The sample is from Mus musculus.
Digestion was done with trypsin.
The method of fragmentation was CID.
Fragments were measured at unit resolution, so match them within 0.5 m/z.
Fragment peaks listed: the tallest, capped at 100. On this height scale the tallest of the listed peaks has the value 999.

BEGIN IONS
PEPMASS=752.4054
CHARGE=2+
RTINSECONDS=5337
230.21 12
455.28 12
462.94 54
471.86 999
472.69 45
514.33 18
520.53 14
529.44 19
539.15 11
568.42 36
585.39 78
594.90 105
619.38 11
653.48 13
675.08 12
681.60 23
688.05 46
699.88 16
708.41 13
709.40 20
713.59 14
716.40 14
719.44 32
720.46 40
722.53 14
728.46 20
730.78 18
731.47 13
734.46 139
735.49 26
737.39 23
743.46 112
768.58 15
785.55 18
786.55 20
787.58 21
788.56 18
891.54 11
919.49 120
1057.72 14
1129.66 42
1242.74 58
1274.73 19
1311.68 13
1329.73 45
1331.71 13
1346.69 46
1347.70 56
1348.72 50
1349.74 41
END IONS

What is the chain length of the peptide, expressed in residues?
It has 11 residues.

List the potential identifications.
[Acetyl]-SGEMDK[TMT6plex]PLISR
ID confidence: 0.99

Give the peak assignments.
y5 = 585.39, y6²⁺ = 471.86, y8²⁺ = 594.90, y10²⁺ = 688.05, b6 = 919.49, b8 = 1129.66, b9 = 1242.74, b10 = 1329.73, y5-NH3 = 568.42, y6-H2O²⁺ = 462.94, b10-H2O = 1311.68, parent-H2O²⁺ = 743.46